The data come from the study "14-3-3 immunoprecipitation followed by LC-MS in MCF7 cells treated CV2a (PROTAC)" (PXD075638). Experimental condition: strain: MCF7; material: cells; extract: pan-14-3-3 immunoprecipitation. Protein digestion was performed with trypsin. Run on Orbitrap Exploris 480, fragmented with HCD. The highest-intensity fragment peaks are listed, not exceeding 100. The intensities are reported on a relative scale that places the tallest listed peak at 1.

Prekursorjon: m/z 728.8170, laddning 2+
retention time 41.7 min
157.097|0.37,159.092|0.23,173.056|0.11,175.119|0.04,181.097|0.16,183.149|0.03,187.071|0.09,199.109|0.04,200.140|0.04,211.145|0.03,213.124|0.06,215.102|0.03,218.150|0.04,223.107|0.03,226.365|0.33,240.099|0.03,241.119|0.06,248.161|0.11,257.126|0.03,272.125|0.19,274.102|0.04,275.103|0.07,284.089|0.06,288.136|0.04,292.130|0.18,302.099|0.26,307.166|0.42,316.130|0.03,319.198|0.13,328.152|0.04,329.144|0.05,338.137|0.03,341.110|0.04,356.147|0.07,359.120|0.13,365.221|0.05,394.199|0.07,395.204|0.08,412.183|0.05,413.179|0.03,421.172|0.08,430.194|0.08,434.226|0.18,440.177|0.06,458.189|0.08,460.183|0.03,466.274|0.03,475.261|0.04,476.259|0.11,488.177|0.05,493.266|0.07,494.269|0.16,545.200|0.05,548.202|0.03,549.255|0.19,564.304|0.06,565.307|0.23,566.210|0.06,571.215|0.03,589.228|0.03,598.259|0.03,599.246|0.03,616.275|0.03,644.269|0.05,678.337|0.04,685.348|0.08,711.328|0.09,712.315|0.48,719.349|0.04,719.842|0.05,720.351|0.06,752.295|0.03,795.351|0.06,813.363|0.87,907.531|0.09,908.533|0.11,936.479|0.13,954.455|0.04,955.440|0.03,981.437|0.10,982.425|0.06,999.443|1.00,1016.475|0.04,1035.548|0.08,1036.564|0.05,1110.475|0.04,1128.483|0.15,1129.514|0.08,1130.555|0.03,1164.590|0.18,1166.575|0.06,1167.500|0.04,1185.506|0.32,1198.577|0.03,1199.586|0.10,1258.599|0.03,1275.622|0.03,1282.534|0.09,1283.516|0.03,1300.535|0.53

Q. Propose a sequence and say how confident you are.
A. GVDGEWTYDDATK (very strong)

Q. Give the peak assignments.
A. 999.443 -> y8, 813.363 -> y7, 1300.535 -> y11, 712.315 -> y6, 157.097 -> b2, 1185.506 -> y10, 302.099 -> int. DGE, 159.092 -> Imm-W, 549.255 -> y5, 272.125 -> b3, 434.226 -> y4, 1128.483 -> y9, 319.198 -> y3, 248.161 -> y2, 173.056 -> int. DG, 981.437 -> y8-H2O, 187.071 -> int. GE, 1282.534 -> y11-H2O, 430.194 -> a5, 458.189 -> b5, 440.177 -> b5-H2O, 795.351 -> y7-H2O, 982.425 -> y8-NH3, 284.089 -> int. DGE-H2O, 644.269 -> b6, 329.144 -> b4, 488.177 -> int. DGEW, 288.136 -> int. WT, 1110.475 -> y9-H2O, 1167.500 -> y10-H2O, 215.102 -> int. VD, 1283.516 -> y11-NH3, 616.275 -> a6, 316.130 -> int. EW